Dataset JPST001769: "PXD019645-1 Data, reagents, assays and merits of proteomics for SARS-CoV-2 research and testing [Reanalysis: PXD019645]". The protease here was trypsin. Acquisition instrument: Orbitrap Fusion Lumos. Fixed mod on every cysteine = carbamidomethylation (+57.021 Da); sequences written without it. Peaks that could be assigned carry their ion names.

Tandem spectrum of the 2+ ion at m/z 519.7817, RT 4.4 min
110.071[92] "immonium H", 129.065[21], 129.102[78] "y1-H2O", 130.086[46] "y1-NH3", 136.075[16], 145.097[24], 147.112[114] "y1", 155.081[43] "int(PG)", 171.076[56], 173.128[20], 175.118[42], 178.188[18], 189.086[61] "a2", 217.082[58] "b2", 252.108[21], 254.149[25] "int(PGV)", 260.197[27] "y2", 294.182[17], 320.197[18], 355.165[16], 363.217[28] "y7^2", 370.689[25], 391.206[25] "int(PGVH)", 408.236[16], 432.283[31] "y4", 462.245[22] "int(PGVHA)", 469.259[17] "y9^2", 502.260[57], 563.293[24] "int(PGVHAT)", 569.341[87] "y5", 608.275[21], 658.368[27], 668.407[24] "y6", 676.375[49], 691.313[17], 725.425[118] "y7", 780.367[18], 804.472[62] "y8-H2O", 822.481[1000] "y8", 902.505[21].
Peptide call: TDPGVHATLK
Estimated confidence: very high
Theoretical neutral mass: 1037.5506 Da; Precursor error: -1.6 ppm; Backbone bonds with an ion: 8 of 9